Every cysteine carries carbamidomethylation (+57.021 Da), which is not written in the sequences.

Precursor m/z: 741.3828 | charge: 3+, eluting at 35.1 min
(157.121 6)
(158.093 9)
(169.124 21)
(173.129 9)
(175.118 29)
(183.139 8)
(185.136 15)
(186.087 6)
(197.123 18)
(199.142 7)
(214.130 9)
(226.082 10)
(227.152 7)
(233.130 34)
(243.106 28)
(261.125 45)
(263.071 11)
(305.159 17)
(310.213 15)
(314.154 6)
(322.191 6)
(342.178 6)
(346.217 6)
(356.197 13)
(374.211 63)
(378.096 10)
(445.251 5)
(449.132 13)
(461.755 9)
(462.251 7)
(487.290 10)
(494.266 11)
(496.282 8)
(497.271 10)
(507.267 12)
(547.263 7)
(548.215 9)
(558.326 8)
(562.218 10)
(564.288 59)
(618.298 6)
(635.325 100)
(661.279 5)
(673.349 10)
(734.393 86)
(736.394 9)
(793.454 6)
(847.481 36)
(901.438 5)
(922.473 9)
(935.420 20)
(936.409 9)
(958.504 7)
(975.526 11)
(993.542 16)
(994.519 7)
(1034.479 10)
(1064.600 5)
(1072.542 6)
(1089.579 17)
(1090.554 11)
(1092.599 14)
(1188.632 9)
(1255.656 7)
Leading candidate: M[Oxidation]LLLADM[Oxidation]DVVNQLVAGGQFR, almost certain
Modifications: oxidation on M1 and oxidation on M7
Monoisotopic mass: 2221.1235 Da
Error: +1.4 ppm
Intensity explained: 72%
Protein: Synaptophysin (Syp, Q62277)
Position in protein: 1-20
Taxon: Mus musculus
Assignments: 175.12 is y(1), 322.19 is y(2), 507.27 is y(4), 564.29 is y(5), 635.33 is y(6), 734.39 is y(7), 847.48 is y(8), 975.53 is y(9), 1089.58 is y(10), 1188.63 is y(11), 261.13 is b(2), 374.21 is b(3), 487.29 is b(4), 558.33 is b(5), 673.35 is b(6), 935.42 is b(8), 1034.48 is b(9), 158.09 is y(1)-NH3, 305.16 is y(2)-NH3, 547.26 is y(5)-NH3, 618.30 is y(6)-NH3, 958.50 is y(9)-NH3, 1072.54 is y(10)-NH3, 310.21 is b(3)-CH4SO, 356.20 is b(3)-H2O, 233.13 is a(2), 346.22 is a(3), 186.09 is int GQ, 199.14 is int VV, 243.11 is int NQ, 263.07 is int DM[Oxidation], 342.18 is int VNQ, 378.10 is int DM[Oxidation]D, 449.13 is int ADM[Oxidation]D

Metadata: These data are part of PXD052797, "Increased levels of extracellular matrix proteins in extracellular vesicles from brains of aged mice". The sample derives from Mus musculus. Recorded for this sample: strain: C57BL/6J; material: brain extracellular vesicles. The proteins underwent trypsin digestion. These spectra were measured on Q Exactive HF.